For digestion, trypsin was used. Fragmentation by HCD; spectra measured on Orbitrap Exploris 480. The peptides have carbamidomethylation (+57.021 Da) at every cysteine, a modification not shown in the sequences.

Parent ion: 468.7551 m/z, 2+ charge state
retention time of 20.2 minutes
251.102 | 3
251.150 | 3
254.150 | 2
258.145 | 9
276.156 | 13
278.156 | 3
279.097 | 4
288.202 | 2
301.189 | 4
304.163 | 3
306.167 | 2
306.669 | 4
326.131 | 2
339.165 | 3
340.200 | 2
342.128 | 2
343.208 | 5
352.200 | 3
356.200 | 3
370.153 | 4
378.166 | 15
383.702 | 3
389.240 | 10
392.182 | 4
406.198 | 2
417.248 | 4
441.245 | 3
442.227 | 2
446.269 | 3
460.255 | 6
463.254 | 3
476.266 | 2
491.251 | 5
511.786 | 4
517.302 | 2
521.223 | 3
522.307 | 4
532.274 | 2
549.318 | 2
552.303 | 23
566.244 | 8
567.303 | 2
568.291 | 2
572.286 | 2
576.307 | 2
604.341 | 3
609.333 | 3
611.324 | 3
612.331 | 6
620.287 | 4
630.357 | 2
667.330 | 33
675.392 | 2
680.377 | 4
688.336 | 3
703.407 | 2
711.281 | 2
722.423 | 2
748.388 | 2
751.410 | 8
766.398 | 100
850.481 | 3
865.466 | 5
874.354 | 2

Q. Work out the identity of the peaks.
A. 276.156 [y2] | 389.240 [y3] | 552.303 [y4] | 667.330 [y5] | 766.398 [y6] | 383.702 [y6^2] | 865.466 [y7] | 258.145 [y2-H2O] | 748.388 [y6-H2O] | 251.102 [DY-CO internal] | 279.097 [DY internal] | 378.166 [VDY internal] | 392.182 [DYL internal] | 406.198 [YLE internal] | 491.251 [VDYL internal] | 521.223 [DYLE internal]

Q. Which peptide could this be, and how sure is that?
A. AVVDYLEK
Match probability: 99%

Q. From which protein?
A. Uncharacterized protein (MXAN_0742, Q1DEB5), residues 103 to 110.

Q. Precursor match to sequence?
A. A theoretical m/z of 468.7555 puts the error at -0.8 ppm.

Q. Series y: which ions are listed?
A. y2, y3, y4, y5, y6 and y7.

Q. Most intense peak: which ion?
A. The annotation at m/z 766.398 is y6, which stands for the last 6 residues (VDYLEK), charge 1+.